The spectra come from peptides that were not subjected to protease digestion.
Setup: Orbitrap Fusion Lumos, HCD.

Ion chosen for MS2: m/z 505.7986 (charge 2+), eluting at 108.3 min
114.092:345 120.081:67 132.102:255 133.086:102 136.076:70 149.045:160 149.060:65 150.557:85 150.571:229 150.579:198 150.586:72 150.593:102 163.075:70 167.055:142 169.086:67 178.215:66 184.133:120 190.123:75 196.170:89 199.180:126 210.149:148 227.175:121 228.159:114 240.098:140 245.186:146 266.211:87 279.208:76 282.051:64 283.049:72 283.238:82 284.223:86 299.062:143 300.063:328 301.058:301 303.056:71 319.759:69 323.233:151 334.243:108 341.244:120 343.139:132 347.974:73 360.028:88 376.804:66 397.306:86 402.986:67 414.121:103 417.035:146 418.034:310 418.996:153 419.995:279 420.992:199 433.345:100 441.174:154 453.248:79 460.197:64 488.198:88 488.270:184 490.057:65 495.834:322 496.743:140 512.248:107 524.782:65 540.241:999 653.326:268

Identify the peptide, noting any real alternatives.
* (pyro)-QQSNVILLL (high)

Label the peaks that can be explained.
y1+ 132.102, y2+ 245.186, b2+ 240.098, b4+ 441.174, b5+ 540.241, b6+ 653.326, y1-H2O+ 114.092, y2-H2O+ 227.175, a5+ 512.248

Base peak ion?
Ion b5+ is the peak at m/z 540.241: the first 5 residues (QQSNV), charge 1+.

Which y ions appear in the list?
y1 and y2.

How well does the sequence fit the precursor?
m/z (calc) = 505.7977; error = +1.8 ppm.